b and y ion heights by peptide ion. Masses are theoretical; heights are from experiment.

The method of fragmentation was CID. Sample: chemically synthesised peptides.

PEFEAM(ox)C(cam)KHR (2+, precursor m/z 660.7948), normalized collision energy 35
<pre>
* 227.10=87 [b2]
* 312.18=261 [y2]
* 374.17=87 [b3]
* 503.21=217 [b4]
* 547.75=478 [y8^2+]
* 574.25=43 [b5]
* 600.30=130 [y4]
* 612.27=999 [y9^2+]
* 747.34=130 [y5]
* 818.38=174 [y6]
* 947.42=174 [y7]
* 1009.41=261 [b8]
* 1094.49=87 [y8]
</pre>

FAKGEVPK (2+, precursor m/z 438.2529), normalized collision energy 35
<pre>
* 147.11=90 [y1]
* 219.11=140 [b2]
* 244.17=679 [y2]
* 329.20=739 [y6^2+]
* 343.23=270 [y3]
* 347.21=50 [b3]
* 365.20=340 [b7^2+]
* 404.23=30 [b4]
* 472.28=20 [y4]
* 529.30=739 [y5]
* 533.27=250 [b5]
* 632.34=999 [b6]
* 657.39=579 [y6]
* 728.43=120 [y7]
* 729.39=140 [b7]
</pre>

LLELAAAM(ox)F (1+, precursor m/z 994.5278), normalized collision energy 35
<pre>
* 313.12=20 [y2]
* 356.22=30 [b3]
* 384.16=30 [y3]
* 455.20=80 [y4]
* 469.30=20 [b4]
* 526.23=110 [y5]
* 540.34=80 [b5]
* 611.38=300 [b6]
* 639.32=130 [y6]
* 682.41=609 [b7]
* 768.36=90 [y7]
* 829.45=999 [b8]
* 881.44=50 [y8]
</pre>

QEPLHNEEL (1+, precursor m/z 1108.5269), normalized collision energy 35
<pre>
* 605.30=70 [b5]
* 641.29=250 [y5]
* 719.35=30 [b6]
* 848.39=40 [b7]
* 851.43=999 [y7]
* 977.43=110 [b8]
* 980.47=20 [y8]
</pre>

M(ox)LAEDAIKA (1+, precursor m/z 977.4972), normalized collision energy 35
<pre>
* 402.27=10 [y4]
* 576.23=100 [b5]
* 646.34=60 [y6]
* 647.27=20 [b6]
* 760.35=100 [b7]
* 888.45=999 [b8]
</pre>

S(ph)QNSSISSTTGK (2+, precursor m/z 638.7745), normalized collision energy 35
<pre>
* 204.13=50 [y2]
* 296.06=120 [b2]
* 305.18=90 [y3]
* 406.23=130 [y4]
* 410.11=90 [b3]
* 491.25=130 [y10^2+]
* 493.26=300 [y5]
* 497.14=160 [b4]
* 555.28=20 [y11^2+]
* 580.29=999 [y6]
* 584.17=40 [b5]
* 693.38=330 [y7]
* 697.26=50 [b6]
* 780.41=410 [y8]
* 784.29=20 [b7]
* 867.44=749 [y9]
* 871.32=20 [b8]
* 972.37=10 [b9]
* 981.48=310 [y10]
* 1073.41=10 [b10]
</pre>

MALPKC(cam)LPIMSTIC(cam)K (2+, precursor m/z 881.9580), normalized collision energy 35
<pre>
* 307.14=50 [y2]
* 316.17=20 [b3]
* 420.23=20 [y3]
* 521.28=30 [y4]
* 541.32=10 [b5]
* 578.31=20 [b10^2+]
* 608.31=50 [y5]
* 621.82=20 [b11^2+]
* 672.35=20 [b12^2+]
* 675.85=30 [y11^2+]
* 701.35=40 [b6]
* 724.38=999 [y12^2+]
* 739.35=70 [y6]
* 780.92=150 [y13^2+]
* 808.91=30 [b14^2+]
* 814.43=110 [b7]
* 816.44=50 [y14^2+]
* 852.43=80 [y7]
* 949.48=340 [y8]
* 1024.57=40 [b9]
* 1062.57=100 [y9]
* 1155.61=30 [b10]
* 1222.60=200 [y10]
* 1343.69=20 [b12]
* 1350.69=30 [y11]
* 1447.75=130 [y12]
* 1456.77=40 [b13]
</pre>

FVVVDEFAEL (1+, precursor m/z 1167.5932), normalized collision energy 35
<pre>
* 445.28=20 [b4]
* 560.31=30 [b5]
* 689.35=100 [b6]
* 723.32=60 [y6]
* 822.39=100 [y7]
* 836.42=190 [b7]
* 907.46=390 [b8]
* 921.46=100 [y8]
* 1036.50=999 [b9]
</pre>

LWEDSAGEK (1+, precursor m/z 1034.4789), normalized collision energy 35
<pre>
* 300.17=60 [b2]
* 333.18=180 [y3]
* 404.21=300 [y4]
* 429.21=50 [b3]
* 491.25=999 [y5]
* 544.24=160 [b4]
* 606.27=689 [y6]
* 631.27=40 [b5]
* 702.31=240 [b6]
* 735.32=639 [y7]
* 759.33=180 [b7]
* 888.37=400 [b8]
* 921.39=220 [y8]
</pre>